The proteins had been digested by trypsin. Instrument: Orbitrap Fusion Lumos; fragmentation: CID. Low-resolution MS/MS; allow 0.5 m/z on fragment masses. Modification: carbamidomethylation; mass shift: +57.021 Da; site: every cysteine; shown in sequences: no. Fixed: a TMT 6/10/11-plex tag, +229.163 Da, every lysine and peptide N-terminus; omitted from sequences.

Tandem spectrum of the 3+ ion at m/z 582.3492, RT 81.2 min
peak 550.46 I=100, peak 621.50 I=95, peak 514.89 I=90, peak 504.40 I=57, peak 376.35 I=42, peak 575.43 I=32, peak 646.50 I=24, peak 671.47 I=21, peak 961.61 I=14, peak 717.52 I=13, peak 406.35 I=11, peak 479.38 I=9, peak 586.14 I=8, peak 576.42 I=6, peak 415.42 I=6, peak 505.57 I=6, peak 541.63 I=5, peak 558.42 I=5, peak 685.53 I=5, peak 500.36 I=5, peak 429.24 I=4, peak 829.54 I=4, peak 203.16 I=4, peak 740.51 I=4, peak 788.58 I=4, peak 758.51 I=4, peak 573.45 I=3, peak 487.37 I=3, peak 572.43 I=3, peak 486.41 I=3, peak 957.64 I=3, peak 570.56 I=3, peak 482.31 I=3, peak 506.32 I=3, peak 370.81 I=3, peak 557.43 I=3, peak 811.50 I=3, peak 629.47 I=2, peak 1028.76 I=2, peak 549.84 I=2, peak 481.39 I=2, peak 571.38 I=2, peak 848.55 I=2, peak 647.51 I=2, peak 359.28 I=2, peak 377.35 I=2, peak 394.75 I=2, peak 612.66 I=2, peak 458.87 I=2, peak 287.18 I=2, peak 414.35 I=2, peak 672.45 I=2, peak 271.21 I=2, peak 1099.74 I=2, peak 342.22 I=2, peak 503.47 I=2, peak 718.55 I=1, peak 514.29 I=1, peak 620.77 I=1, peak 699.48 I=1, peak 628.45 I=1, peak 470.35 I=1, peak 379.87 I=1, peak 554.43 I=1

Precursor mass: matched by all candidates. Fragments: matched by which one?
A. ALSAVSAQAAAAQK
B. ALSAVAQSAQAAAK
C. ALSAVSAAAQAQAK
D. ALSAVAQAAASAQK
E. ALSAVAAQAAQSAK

A, sequence ALSAVSAQAAAAQK. Matched b and y ions: 17 for A, 10 for B, 10 for C, 6 for D and 4 for E.

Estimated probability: 99%
Matched peaks: 376.35: y1 +K, 504.40: y2 +Q, 575.43: y3 +A, 646.50: y4 +A, 717.52: y5 +A, 788.58: y6 +A, 414.35: b2 +AL, 572.43: b4 +SA, 671.47: b5 +V, 758.51: b6 +S, 829.54: b7 +A, 415.42: b7^2+, 957.64: b8 +Q, 479.38: b8^2+, 1028.76: b9 +A, 514.89: b9^2+, 1099.74: b10 +A, 550.46: b10^2+, 586.14: b11^2+ +A, 621.50: b12^2+ +A, 685.53: b13^2+ +Q, 486.41: y2-H2O, 487.37: y2-NH3, 557.43: y3-H2O, 558.42: y3-NH3, 629.47: y4-NH3, 740.51: b6-H2O, 811.50: b7-H2O, 406.35: b7-H2O^2+, 377.35: y1 M+1, 505.57: y2 M+1, 576.42: y3 M+1, 647.51: y4 M+1, 672.45: b5 M+1, 718.55: y5 M+1